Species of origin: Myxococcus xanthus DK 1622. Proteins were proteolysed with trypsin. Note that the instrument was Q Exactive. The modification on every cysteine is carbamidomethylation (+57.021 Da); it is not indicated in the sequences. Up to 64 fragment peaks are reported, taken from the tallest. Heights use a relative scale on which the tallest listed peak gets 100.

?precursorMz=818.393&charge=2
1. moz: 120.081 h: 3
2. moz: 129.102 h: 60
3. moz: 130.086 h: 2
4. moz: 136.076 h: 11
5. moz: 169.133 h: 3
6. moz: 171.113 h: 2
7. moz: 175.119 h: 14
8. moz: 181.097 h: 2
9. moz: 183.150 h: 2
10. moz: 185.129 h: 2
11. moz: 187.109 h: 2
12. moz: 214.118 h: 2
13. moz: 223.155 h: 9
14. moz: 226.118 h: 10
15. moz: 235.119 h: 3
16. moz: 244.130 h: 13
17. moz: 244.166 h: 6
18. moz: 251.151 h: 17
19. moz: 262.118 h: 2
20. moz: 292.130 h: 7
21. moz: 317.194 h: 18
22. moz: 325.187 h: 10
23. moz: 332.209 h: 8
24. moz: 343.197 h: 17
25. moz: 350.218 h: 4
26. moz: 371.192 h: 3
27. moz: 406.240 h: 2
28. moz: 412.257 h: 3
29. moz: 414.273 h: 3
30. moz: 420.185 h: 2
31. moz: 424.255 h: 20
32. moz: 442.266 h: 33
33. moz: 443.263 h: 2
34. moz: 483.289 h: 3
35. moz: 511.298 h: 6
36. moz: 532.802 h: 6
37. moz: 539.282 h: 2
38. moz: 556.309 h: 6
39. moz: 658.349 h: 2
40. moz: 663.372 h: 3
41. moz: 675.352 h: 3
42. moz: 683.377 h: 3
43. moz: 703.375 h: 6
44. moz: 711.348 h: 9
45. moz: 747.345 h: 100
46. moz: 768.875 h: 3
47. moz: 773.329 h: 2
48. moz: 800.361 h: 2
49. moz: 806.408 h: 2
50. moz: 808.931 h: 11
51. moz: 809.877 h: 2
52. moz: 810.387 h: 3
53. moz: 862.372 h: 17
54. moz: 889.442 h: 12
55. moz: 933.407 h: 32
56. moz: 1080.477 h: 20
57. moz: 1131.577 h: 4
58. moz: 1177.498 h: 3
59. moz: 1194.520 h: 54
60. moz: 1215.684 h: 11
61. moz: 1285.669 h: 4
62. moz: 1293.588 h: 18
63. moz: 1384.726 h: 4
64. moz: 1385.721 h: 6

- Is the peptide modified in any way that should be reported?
  Negative.

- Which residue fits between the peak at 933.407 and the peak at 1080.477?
  Between the peaks lies a gap of 147.070, matching phenylalanine (F), for which the residue mass is 147.068.

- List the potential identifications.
  VDKVNFADPMSDAAR
Est. probability: 0.99

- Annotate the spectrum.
  120.081 → imm. F
175.119 → y1
187.109 → a2
214.118 → internal-VN
244.130 → internal-DK
262.118 → internal-NF
317.194 → y3
325.187 → b3-H2O
343.197 → b3
414.273 → a4
424.255 → b4-H2O
442.266 → b4
539.282 → b5-NH3
556.309 → b5
703.375 → b6
711.348 → y13 2+
747.345 → y7
809.877 → parent-NH3 2+
862.372 → y8
889.442 → b8
933.407 → y9
1080.477 → y10
1177.498 → y11-NH3
1194.520 → y11
1293.588 → y12

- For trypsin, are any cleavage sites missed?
  Missed sites: 1, after K3.

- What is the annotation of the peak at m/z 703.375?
  The peak at m/z 703.375 is b6: the first 6 residues (VDKVNF), charge 1+.

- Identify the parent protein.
  Transcription termination factor Rho (rho, Q1D0P8), residues 119 to 133.

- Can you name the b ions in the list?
  b3, b4, b5, b6 and b8.